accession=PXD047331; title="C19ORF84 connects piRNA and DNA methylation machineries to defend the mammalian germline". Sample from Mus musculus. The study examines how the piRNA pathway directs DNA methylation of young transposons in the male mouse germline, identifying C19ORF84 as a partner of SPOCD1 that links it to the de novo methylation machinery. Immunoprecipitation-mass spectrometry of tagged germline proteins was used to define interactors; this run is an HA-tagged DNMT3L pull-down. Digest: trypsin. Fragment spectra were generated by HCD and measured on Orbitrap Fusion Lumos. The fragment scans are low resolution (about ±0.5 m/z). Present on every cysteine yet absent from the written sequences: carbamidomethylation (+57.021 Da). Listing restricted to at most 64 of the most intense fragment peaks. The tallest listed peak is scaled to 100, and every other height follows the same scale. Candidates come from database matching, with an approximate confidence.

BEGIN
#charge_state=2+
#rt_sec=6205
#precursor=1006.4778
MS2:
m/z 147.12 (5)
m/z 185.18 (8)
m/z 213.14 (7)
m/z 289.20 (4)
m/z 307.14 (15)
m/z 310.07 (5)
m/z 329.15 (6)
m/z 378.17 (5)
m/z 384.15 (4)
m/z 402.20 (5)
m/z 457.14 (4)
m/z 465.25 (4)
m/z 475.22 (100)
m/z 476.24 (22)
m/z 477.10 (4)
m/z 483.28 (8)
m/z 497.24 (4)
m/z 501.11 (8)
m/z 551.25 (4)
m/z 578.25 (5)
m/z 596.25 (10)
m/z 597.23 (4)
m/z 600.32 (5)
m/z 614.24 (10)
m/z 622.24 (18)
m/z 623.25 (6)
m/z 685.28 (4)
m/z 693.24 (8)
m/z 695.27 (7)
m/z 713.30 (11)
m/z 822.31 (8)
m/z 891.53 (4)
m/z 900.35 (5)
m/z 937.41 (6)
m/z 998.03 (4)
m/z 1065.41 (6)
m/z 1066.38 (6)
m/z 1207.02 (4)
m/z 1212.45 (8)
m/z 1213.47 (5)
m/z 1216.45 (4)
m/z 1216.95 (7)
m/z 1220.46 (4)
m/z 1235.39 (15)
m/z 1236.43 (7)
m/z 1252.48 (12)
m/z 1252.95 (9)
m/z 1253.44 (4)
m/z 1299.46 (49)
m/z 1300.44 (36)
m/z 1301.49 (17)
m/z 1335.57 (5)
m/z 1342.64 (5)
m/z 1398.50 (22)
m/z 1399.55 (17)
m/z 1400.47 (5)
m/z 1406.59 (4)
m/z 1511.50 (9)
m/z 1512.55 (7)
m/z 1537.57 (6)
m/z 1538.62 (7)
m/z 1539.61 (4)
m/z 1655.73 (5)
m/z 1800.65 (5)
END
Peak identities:
147.12 y1
185.18 a2
213.14 b2
289.20 y2-H2O
307.14 y2
329.15 a4
378.17 y3
457.14 y4-H2O
475.22 y4
476.24 y4 iso1
483.28 b6-H2O
501.11 b6
596.25 b7-H2O
614.24 b7
622.24 y5
623.25 y5 iso1
685.28 a8
693.24 y6
695.27 b8-H2O
713.30 b8
822.31 y7
900.35 y17++
937.41 y8
1065.41 y9
1212.45 y10
1213.47 y10 iso1
1299.46 y11
1300.44 y11 iso1
1398.50 y12
1399.55 y12 iso1
1511.50 y13
1512.55 y13 iso1
1537.57 b15
1655.73 y15
Proposed sequence: VLGSGSLVSM[Oxidation]QDEAFPACK
Confidence in the match: 99%
Also possible: none close
Modifications: oxidation on M10; Elemental formula: C85H138N22O30S2; Calculated monoisotopic mass: 2010.9391 Da; Precursor error: +1.0 ppm; Cleavages seen: 15 of 18; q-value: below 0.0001; From protein: Microtubule-associated protein 1S (Map1s, Q8C052); Species: Mus musculus; Neutral mass: 2010.941 Da